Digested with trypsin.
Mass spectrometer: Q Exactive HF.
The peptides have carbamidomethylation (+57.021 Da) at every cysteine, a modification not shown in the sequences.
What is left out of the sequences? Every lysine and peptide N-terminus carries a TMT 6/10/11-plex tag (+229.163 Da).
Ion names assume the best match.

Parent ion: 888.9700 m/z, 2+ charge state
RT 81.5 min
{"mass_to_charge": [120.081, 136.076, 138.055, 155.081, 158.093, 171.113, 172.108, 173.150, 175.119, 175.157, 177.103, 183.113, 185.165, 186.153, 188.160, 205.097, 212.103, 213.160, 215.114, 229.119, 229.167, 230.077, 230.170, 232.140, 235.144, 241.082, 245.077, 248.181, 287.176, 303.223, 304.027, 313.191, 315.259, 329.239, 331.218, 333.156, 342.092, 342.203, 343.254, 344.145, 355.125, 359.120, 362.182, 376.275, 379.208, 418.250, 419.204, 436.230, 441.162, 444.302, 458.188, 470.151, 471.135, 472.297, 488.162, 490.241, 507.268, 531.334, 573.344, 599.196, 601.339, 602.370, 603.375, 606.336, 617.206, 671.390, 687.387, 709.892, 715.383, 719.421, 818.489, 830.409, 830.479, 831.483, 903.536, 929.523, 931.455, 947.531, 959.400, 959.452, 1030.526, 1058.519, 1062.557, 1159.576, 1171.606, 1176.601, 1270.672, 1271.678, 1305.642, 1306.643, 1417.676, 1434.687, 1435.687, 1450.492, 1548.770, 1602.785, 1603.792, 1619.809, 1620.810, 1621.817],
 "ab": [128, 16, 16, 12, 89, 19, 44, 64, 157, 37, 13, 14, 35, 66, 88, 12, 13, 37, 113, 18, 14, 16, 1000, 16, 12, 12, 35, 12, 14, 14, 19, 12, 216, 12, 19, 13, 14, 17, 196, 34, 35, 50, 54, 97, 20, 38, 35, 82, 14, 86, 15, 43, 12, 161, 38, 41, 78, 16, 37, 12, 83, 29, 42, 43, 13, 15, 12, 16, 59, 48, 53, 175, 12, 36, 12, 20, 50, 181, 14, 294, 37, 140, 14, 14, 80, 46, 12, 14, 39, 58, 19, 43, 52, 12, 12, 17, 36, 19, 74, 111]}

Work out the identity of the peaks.
120.081 -> F immonium; 158.093 -> y1-NH3; 171.113 -> int(VA); 175.119 -> y1; 177.103 -> int(GF-CO); 185.165 -> int(VL-CO); 205.097 -> int(GF); 213.160 -> int(VL); 215.114 -> y2-NH3; 229.119 -> int(EV); 230.077 -> int(ND); 230.170 -> whole tag; 232.140 -> y2; 245.077 -> int(DE); 315.259 -> a1; 333.156 -> int(AGFG); 342.203 -> int(EVL); 343.254 -> b1; 344.145 -> int(DEV); 359.120 -> int(END); 362.182 -> y3-NH3; 379.208 -> y3; 419.204 -> y4-NH3; 436.230 -> y4; 444.302 -> a2; 458.188 -> int(NDEV); 472.297 -> b2; 488.162 -> int(EEND); 490.241 -> y5-NH3; 507.268 -> y5; 573.344 -> a3; 601.339 -> b3; 606.336 -> y6; 687.387 -> a4; 715.383 -> b4; 719.421 -> y7; 818.489 -> y8; 830.409 -> b5; 929.523 -> y9-H2O; 931.455 -> a6; 947.531 -> y9; 959.452 -> b6; 1030.526 -> a7; 1058.519 -> b7; 1062.557 -> y10; 1159.576 -> y11-NH3; 1171.606 -> b8; 1176.601 -> y11; 1270.672 -> b9; 1271.678 -> b9 isotope; 1305.642 -> y12; 1306.643 -> y12 isotope; 1434.687 -> y13; 1435.687 -> y13 isotope

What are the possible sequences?
1. IEENDEVLVAGFGR, high, 99%

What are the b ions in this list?
b1, b2, b3, b4, b5, b6, b7, b8 and b9.